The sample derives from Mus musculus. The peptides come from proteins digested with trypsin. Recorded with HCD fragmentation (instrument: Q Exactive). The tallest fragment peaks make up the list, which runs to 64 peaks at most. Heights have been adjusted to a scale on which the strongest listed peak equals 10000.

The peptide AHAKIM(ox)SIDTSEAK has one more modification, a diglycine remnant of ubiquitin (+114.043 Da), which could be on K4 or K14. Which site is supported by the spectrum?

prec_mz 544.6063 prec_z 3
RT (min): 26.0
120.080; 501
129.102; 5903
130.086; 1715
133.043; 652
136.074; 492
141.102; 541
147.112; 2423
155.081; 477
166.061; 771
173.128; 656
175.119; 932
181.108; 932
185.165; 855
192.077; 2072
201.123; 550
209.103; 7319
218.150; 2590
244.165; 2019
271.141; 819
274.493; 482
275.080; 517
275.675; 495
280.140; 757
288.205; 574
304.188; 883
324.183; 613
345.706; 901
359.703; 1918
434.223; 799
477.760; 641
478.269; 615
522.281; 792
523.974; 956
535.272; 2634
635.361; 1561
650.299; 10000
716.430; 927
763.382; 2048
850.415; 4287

The evidence from y5 at 535.272, y6 at 650.299 and y8 at 850.415 fits K4 and not K14. The answer is K4, corresponding to AHAK(gg)IM(ox)SIDTSEAK.

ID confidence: 0.99
Assigned peaks:
* 650.30 = y6
* 209.10 = b2
* 129.10 = y1-H2O
* 850.42 = y8
* 535.27 = y5
* 218.15 = y2
* 147.11 = y1
* 763.38 = y7
* 130.09 = y1-NH3
* 635.36 = b5
* 181.11 = a2
* 434.22 = y4
* 522.28 = b4
* 280.14 = b3
* 201.12 = y2-NH3